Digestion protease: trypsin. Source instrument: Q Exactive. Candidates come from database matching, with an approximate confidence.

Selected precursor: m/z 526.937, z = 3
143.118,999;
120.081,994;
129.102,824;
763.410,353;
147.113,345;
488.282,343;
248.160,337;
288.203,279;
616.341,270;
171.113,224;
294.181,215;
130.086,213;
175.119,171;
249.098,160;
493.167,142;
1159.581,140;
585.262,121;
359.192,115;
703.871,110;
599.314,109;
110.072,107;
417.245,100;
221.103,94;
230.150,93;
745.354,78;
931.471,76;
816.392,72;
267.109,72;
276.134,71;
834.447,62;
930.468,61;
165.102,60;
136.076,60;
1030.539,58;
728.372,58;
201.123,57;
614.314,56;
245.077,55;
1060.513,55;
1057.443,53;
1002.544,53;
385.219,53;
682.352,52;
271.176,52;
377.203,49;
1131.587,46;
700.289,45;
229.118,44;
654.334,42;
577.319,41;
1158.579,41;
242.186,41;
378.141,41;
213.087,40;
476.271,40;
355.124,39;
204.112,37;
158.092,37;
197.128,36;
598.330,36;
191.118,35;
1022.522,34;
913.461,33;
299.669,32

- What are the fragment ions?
  F immonium at 120.08, y6 at 763.41, y4 at 488.28, y2 at 288.20, y5 at 616.34, y1 at 175.12, y5-NH3 at 599.31, y3 at 417.25, b6 at 745.35, b7 at 816.39, y7 at 834.45, b5 at 614.31, y2-NH3 at 271.18, b2 at 242.19, y1-NH3 at 158.09, y5-H2O at 598.33, y5-H2O 2+ at 299.67

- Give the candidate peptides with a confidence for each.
  IKEENMAFQAEIR - 99%

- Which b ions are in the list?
  b2, b5, b6 and b7.